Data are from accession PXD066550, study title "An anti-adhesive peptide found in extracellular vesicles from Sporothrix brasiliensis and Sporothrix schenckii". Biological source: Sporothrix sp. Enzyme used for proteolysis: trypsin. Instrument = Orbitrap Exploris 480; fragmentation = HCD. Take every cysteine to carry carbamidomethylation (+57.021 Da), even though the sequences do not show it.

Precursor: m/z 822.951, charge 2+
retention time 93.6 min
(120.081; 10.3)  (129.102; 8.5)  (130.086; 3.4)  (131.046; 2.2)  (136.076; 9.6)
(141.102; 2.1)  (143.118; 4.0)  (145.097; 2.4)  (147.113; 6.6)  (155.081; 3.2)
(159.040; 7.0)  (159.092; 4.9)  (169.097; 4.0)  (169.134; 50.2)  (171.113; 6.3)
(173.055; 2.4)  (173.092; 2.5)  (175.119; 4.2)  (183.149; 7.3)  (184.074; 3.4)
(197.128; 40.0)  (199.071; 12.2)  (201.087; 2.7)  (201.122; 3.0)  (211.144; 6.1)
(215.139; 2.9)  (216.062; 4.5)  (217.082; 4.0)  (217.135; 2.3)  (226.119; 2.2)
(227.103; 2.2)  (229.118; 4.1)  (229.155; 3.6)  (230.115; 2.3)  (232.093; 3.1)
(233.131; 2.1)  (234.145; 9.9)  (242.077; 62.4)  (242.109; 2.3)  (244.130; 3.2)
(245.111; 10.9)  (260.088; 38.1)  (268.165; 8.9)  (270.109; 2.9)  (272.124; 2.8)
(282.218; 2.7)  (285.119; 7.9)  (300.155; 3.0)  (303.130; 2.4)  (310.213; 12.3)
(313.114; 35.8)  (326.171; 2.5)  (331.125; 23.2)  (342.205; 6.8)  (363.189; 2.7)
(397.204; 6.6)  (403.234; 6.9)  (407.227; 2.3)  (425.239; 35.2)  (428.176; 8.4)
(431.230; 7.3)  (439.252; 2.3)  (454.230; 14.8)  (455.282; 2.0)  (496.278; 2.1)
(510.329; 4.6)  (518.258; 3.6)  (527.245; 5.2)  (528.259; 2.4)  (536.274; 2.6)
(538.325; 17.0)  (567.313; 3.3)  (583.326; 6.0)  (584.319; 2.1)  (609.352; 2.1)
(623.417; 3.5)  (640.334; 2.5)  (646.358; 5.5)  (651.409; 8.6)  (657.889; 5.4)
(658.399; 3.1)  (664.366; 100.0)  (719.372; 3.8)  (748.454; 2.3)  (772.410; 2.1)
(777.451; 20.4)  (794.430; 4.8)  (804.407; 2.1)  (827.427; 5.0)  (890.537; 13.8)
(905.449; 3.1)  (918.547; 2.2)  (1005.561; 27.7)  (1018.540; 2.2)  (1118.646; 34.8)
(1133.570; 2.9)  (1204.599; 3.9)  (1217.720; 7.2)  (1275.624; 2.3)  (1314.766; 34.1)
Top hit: (carb)-DTAPVIDLLPLGYSK
Confidence: fairly high
PTMs: carbamylation on the N-terminus
Formula: C75H121N17O24
Calculated monoisotopic mass: 1643.8770 Da
Intensity explained: 80%
Bond coverage: 14 of 14
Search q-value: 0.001
Neutral mass: 1643.887 Da
Stretches of unproven order: none
Peak assignments:
- 147.113: y1
- 234.145: y2
- 397.204: y3
- 454.230: y4
- 567.313: y5
- 664.366: y6
- 777.451: y7
- 890.537: y8
- 1005.561: y9
- 1118.646: y10
- 1217.720: y11
- 1314.766: y12
- 657.889: y12(2+)
- 159.040: b1
- 260.088: b2
- 331.125: b3
- 428.176: b4
- 527.245: b5
- 640.334: b6
- 129.102: y1-H2O
- 130.086: y1-NH3
- 646.358: y6-H2O
- 242.077: b2-H2O
- 313.114: b3-H2O
- 131.046: a1
- 232.093: a2
- 303.130: a3
- 141.102: internal AP-CO
- 143.118: internal LG-CO
- 145.097: internal TA-CO
- 155.081: internal TA-H2O
- 169.097: internal AP
- 169.134: internal PV-CO
- 171.113: internal LG
- 173.092: internal TA
- 183.149: internal LP-CO
- 197.128: internal PV
- 201.122: internal ID-CO
- 211.144: internal LP
- 229.118: internal ID
- 268.165: internal APV
- 310.213: internal PVI
- 342.205: internal IDL
- 425.239: internal PVID
- 431.230: internal PLGY
- 439.252: internal DLLP
- 518.258: internal PLGYS
- 538.325: internal PVIDL
- 651.409: internal PVIDLL
- 136.076: Imm-Y